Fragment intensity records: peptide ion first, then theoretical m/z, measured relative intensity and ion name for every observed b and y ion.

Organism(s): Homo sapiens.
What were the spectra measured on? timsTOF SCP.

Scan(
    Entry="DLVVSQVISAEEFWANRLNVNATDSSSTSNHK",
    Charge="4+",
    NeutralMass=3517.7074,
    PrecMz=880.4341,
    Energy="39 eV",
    ms2=[(328.187, 70, "b3"), (427.255, 73, "b4"), (514.287, 93, "b5"), (532.236, 85, "y10^2"), (567.755, 98, "y11^2"), (642.346, 100, "b6"), (741.414, 52, "b7"), (958.464, 7, "y18^2"), (1134.502, 44, "y11"), (1248.545, 37, "y12"), (1254.081, 40, "y22^2"), (1289.599, 61, "y23^2"), (1347.614, 27, "y13")]
)

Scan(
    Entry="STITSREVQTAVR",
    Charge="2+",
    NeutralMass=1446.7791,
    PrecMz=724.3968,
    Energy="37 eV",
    ms2=[(403.219, 100, "b4"), (574.331, 75, "y5"), (775.394, 57, "b7"), (874.463, 50, "b8"), (1174.606, 47, "b11")]
)

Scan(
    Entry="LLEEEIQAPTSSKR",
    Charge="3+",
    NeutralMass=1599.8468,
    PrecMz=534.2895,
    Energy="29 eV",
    ms2=[(227.175, 22, "b2"), (303.214, 30, "y2"), (338.193, 50, "y6^2"), (356.218, 52, "b3"), (373.711, 31, "y7^2"), (390.246, 59, "y3"), (437.741, 41, "y8^2"), (477.278, 54, "y4"), (485.261, 19, "b4"), (494.283, 64, "y9^2"), (558.804, 5, "y10^2"), (578.326, 43, "y5"), (614.303, 43, "b5"), (623.325, 100, "y11^2"), (675.378, 92, "y6"), (687.847, 71, "y12^2"), (727.387, 36, "b6"), (744.389, 74, "y13^2"), (746.416, 54, "y7"), (855.446, 48, "b7"), (874.474, 40, "y8"), (987.558, 39, "y9")]
)

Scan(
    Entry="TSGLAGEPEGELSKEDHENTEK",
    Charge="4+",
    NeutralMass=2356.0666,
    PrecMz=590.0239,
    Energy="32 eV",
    ms2=[(608.776, 100, "y10^2"), (616.294, 40, "b7"), (620.289, 53, "y5"), (743.357, 16, "b15^2"), (757.348, 49, "y6"), (822.871, 43, "y14^2"), (871.397, 60, "y15^2"), (872.374, 7, "y7"), (999.948, 78, "y18^2"), (1001.417, 60, "y8")]
)

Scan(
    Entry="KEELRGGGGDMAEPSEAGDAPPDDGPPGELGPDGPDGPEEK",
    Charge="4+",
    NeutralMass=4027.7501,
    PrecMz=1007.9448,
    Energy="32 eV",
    ms2=[(276.155, 34, "y2"), (502.251, 61, "y4"), (520.730, 84, "y10^2"), (549.241, 75, "y11^2"), (605.783, 13, "y12^2"), (771.352, 44, "y7"), (795.868, 58, "y16^2"), (824.378, 100, "y17^2"), (828.373, 64, "y8"), (881.892, 88, "y18^2"), (979.431, 63, "b20^2"), (1040.453, 36, "y10"), (1097.475, 48, "y11"), (1210.559, 15, "y12"), (1220.022, 49, "b25^2"), (1350.083, 44, "y28^2"), (1466.649, 59, "b30^2")]
)

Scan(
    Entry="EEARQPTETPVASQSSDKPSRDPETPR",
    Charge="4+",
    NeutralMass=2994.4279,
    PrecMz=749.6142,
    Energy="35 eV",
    ms2=[(471.220, 53, "b8^2"), (486.231, 68, "b4"), (521.744, 99, "b9^2"), (527.767, 32, "y9^2"), (599.315, 55, "y5"), (614.289, 43, "b5"), (619.804, 67, "b11^2"), (655.323, 68, "b12^2"), (692.844, 75, "y12^2"), (800.390, 67, "y14^2"), (812.390, 61, "b7"), (843.906, 94, "y15^2"), (879.424, 62, "y16^2"), (928.958, 100, "y17^2"), (941.432, 57, "b8"), (957.475, 83, "y8"), (977.485, 48, "y18^2"), (1042.480, 31, "b9"), (1054.528, 67, "y9"), (1238.601, 54, "b11")]
)

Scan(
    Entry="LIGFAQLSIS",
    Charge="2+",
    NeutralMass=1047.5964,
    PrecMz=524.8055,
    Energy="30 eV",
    ms2=[(227.175, 58, "b2"), (284.197, 90, "b3"), (419.250, 56, "y4"), (431.265, 100, "b4"), (502.302, 45, "b5"), (547.309, 76, "y5"), (630.361, 92, "b6"), (743.445, 41, "b7"), (830.477, 76, "b8")]
)

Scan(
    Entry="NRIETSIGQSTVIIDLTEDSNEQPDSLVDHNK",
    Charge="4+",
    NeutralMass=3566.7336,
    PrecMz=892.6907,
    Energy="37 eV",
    ms2=[(398.215, 61, "y3"), (500.265, 66, "b9^2"), (513.242, 43, "y4"), (513.278, 62, "b4"), (543.781, 89, "b10^2"), (576.786, 57, "y10^2"), (594.304, 100, "b11^2"), (614.326, 45, "b5"), (643.839, 61, "b12^2"), (700.381, 81, "b13^2"), (701.358, 82, "b6"), (814.436, 88, "b15^2"), (814.442, 52, "b7"), (871.463, 38, "b8"), (914.403, 65, "y16^2"), (999.522, 44, "b9"), (1028.459, 69, "y18^2"), (1085.001, 49, "y19^2"), (1086.554, 37, "b10"), (1141.543, 34, "y20^2"), (1191.077, 71, "y21^2")]
)

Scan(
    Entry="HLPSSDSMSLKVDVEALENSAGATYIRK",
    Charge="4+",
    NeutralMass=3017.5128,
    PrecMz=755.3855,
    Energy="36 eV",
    ms2=[(251.150, 96, "b2"), (404.737, 77, "y7^2"), (416.298, 51, "y3"), (440.256, 100, "y8^2"), (483.772, 65, "y9^2"), (579.361, 48, "y4"), (661.857, 64, "y12^2"), (680.409, 80, "y5"), (697.375, 56, "y13^2"), (699.340, 49, "b13^2"), (724.326, 53, "b7"), (808.468, 54, "y7"), (855.367, 73, "b8"), (868.944, 78, "y16^2"), (879.505, 42, "y8"), (905.456, 81, "b17^2"), (918.479, 80, "y17^2"), (966.537, 37, "y9"), (969.977, 51, "b18^2"), (1080.580, 35, "y10"), (1209.622, 30, "y11"), (1336.166, 58, "y25^2")]
)

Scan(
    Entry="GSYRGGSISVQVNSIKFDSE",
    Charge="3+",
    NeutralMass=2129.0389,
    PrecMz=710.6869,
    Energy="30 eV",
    ms2=[(350.119, 40, "y3"), (433.212, 56, "b9^2"), (464.225, 22, "b4"), (482.746, 43, "b10^2"), (497.188, 23, "y4"), (546.775, 39, "b11^2"), (578.268, 29, "b6"), (583.788, 73, "y10^2"), (596.309, 50, "b12^2"), (625.283, 41, "y5"), (633.322, 37, "y11^2"), (653.331, 51, "b13^2"), (665.300, 68, "b7"), (676.838, 35, "y12^2"), (696.847, 59, "b14^2"), (738.367, 37, "y6"), (778.384, 100, "b8"), (817.436, 33, "b16^2"), (825.399, 28, "y7"), (865.416, 50, "b9"), (890.971, 47, "b17^2"), (939.442, 76, "y8"), (948.484, 27, "b18^2"), (964.485, 18, "b10"), (992.000, 34, "b19^2"), (1038.510, 32, "y9"), (1092.543, 20, "b11"), (1166.569, 18, "y10"), (1191.612, 37, "b12")]
)

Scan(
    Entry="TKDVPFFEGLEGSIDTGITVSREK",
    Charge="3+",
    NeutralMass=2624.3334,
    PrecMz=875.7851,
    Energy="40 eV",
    ms2=[(444.245, 85, "b4"), (445.259, 100, "y8^2"), (519.289, 62, "y4"), (541.298, 80, "b5"), (553.296, 50, "y10^2"), (618.357, 72, "y5"), (681.865, 94, "y13^2"), (719.405, 77, "y6"), (818.399, 53, "b15^2"), (831.439, 97, "y16^2"), (832.489, 56, "y7"), (969.494, 84, "y18^2"), (990.558, 71, "y9"), (1091.555, 87, "y20^2"), (1141.089, 38, "y21^2"), (1262.650, 50, "y23^2")]
)

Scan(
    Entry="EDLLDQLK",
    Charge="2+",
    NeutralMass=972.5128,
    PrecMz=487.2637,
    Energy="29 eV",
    ms2=[(245.077, 79, "b2"), (260.197, 57, "y2"), (358.161, 39, "b3"), (388.255, 84, "y3"), (503.282, 100, "y4"), (616.366, 77, "y5"), (729.451, 32, "y6"), (844.477, 35, "y7")]
)

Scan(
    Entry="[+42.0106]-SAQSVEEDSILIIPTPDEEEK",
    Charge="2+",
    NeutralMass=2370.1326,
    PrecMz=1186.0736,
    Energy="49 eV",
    ms2=[(515.246, 71, "b5"), (746.320, 83, "y6"), (944.421, 68, "y8"), (1057.505, 34, "y9"), (1088.474, 83, "b10"), (1170.589, 100, "y10"), (1201.558, 93, "b11"), (1314.642, 63, "b12")]
)

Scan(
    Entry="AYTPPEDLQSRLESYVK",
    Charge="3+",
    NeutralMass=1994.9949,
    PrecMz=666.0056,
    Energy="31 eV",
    ms2=[(235.108, 40, "b2"), (246.181, 10, "y2"), (336.155, 21, "b3"), (409.245, 13, "y3"), (496.277, 16, "y4"), (555.301, 22, "y9^2"), (611.843, 21, "y10^2"), (733.878, 17, "y12^2"), (738.403, 16, "y6"), (782.404, 53, "y13^2"), (830.931, 100, "y14^2"), (881.455, 17, "y15^2"), (894.504, 9, "y7"), (981.536, 11, "y8"), (1109.595, 9, "y9")]
)